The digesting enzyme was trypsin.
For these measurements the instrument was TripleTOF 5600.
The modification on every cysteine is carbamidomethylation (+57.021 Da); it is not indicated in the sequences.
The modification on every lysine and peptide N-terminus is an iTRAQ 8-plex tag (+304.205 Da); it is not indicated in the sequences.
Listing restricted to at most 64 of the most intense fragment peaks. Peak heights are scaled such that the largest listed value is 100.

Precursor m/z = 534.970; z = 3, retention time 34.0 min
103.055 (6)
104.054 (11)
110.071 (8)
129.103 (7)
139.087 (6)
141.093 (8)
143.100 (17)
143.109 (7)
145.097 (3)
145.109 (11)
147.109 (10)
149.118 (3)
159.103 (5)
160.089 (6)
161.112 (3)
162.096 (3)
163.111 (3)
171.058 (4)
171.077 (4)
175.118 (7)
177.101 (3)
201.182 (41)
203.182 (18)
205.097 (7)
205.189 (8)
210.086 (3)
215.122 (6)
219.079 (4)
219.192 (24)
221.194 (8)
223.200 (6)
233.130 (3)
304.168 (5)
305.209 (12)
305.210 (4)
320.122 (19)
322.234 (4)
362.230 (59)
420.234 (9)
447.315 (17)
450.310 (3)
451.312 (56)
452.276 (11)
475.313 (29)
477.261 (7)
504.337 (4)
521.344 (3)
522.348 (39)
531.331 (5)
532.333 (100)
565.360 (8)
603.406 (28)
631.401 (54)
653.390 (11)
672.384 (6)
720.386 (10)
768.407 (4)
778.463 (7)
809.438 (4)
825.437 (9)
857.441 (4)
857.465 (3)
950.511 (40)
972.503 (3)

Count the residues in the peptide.
The peptide has 10 residues.

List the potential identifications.
* GIGVFGDMAK, probability 99%

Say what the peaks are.
ion	m/z
b3	532.333
b1	362.230
y1	451.312
b4	631.401
b7	950.511
y2	522.348
b2	475.313
a4	603.406
internal FGD	320.122
a2	447.315
whole tag	305.209
immonium M	104.054
y3	653.390
y5	825.437
b5	778.463
internal FG	205.097
a3	504.337
y4	768.407
y6	972.503
internal FG-CO	177.101